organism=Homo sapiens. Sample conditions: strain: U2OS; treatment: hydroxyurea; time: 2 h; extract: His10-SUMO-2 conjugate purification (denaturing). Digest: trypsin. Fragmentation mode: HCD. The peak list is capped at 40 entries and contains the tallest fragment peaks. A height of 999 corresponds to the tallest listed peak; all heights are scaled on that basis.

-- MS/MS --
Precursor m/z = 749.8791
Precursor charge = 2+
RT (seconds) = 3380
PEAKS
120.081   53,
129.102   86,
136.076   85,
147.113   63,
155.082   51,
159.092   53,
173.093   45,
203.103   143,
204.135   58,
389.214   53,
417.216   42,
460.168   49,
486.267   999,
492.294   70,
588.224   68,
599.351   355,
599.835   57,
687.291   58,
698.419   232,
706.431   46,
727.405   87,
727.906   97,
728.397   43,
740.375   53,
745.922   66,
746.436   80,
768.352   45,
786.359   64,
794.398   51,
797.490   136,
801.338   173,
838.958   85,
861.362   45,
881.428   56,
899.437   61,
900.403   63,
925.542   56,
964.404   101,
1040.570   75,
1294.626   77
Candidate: (carb)-AGTGEDQVVLPGQGK [very high]
Elemental formula: C62H103N19O24; Monoisotopic mass: 1497.7423 Da; Precursor error: +0.9 ppm; Matched intensity: 57%; Cleavages seen: 9 of 14; Order not fixed by the main ion series: A1-E5, G12-Q13
Labelled peaks:
129.102,y(1)-18
147.113,y(1)
155.082,internal PG
204.135,y(2)
389.214,y(4)
486.267,y(5)
599.351,y(6)
698.419,y(7)
797.490,y(8)
801.338,b(8)
900.403,b(9)
925.542,y(9)
1040.570,y(10)